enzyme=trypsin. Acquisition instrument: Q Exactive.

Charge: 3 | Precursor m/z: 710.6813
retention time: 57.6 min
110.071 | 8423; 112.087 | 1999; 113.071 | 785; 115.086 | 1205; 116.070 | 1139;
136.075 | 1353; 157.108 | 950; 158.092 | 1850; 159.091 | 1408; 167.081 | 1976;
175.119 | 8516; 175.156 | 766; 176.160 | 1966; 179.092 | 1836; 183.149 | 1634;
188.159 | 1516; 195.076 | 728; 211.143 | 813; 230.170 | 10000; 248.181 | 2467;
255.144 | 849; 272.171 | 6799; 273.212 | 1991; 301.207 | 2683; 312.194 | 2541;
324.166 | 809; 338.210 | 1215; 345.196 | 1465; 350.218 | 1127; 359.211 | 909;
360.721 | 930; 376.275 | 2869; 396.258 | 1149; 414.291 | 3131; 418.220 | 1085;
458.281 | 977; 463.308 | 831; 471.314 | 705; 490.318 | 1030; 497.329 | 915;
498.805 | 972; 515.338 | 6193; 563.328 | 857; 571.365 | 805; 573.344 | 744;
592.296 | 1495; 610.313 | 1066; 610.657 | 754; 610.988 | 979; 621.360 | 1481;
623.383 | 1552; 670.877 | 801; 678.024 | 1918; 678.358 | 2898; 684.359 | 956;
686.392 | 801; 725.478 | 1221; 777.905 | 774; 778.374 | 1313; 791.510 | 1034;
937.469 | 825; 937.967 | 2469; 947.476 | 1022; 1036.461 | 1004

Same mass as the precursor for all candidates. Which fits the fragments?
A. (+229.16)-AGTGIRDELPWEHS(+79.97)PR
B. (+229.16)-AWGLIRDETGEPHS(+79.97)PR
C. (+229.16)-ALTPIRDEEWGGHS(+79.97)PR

C, sequence (+229.16)-ALTPIRDEEWGGHS(+79.97)PR. Matched fragment ions of the b and y series: 4 for A, 4 for B and 9 for C.

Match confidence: 99%
Marked peaks: 110.071 (imm(H)) | 112.087 (imm(R-NH3)) | 157.108 (y1-H2O) | 158.092 (y1-NH3) | 159.091 (imm(W)) | 175.119 (y1) | 183.149 (int. PI-CO) | 211.143 (int. PI) | 230.170 (cleaved tag) | 255.144 (y2-NH3) | 272.171 (y2) | 273.212 (a1) | 301.207 (b1) | 312.194 (int. LTP) | 414.291 (b2) | 497.329 (b3-H2O) | 498.805 (b7^2) | 515.338 (b3) | 563.328 (b8^2) | 592.296 (y6-H3PO4) | 678.024 (prec-H3PO4^3) | 678.358 (prec-H3PO4^3+i) | 725.478 (b5) | 777.905 (b12^2) | 778.374 (y7-H3PO4) | 1036.461 (y9-H3PO4)